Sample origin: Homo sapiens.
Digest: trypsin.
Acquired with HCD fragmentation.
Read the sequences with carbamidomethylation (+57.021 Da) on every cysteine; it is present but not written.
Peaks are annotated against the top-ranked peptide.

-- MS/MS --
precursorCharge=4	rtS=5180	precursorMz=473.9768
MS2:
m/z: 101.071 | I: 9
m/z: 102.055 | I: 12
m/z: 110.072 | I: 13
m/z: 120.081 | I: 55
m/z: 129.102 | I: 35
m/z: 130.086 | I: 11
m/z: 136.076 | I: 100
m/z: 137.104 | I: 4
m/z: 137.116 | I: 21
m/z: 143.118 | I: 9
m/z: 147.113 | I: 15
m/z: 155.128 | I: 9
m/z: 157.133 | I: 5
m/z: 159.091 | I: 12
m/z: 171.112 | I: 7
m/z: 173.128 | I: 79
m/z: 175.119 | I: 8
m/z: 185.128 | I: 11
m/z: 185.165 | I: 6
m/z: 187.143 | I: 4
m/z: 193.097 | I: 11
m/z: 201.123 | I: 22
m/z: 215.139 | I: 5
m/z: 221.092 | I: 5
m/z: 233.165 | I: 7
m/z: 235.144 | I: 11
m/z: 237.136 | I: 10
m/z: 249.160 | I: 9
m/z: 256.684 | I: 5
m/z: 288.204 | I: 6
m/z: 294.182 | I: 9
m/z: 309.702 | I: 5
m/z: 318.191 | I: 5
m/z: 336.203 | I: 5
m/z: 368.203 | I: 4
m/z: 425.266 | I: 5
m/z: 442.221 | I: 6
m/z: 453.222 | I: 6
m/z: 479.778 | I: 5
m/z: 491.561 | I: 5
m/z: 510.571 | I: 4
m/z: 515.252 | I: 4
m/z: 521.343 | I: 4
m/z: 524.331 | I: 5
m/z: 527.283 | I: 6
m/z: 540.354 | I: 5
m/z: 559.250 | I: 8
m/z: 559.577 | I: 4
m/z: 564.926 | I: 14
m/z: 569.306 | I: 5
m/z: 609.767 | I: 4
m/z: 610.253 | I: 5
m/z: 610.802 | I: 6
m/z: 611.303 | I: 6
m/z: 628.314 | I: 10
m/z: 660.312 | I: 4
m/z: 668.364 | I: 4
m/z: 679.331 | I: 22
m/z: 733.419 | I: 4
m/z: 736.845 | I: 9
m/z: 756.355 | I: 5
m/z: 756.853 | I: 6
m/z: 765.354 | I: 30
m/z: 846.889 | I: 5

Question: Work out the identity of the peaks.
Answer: y1 +K (147.113); y2 +F (294.182); y9 2+ (610.802); y10 2+ +H (679.331); y10 3+ (453.222); y11 2+ +N[+0.9840] (736.845); y11 3+ (491.561); y12 2+ +G (765.354); y12 3+ (510.571); y13 2+ +Y (846.889); y13 3+ (564.926); b2 +TV (201.123); y1-H2O (129.102); y1-NH3 (130.086); y12-H2O 2+ (756.355); a2 (173.128); int. YG-CO (193.097); int. YG (221.092); immonium E (102.055); immonium H (110.072); immonium F (120.081); immonium Y (136.076); y9 2+ isotope (611.303); y12-H2O 2+ isotope (756.853)

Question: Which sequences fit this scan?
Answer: TVYGN[+0.9840]HERFETTYFK (confidence 99%)

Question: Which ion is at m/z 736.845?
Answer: You are looking at y11 2+ at m/z 736.845, which corresponds to the last 11 residues (NHERFETTYFK), charge 2+.

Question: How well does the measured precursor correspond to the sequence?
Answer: Referenced to the computed m/z of 473.9758, the error is +2.1 ppm.

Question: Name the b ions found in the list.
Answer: b2.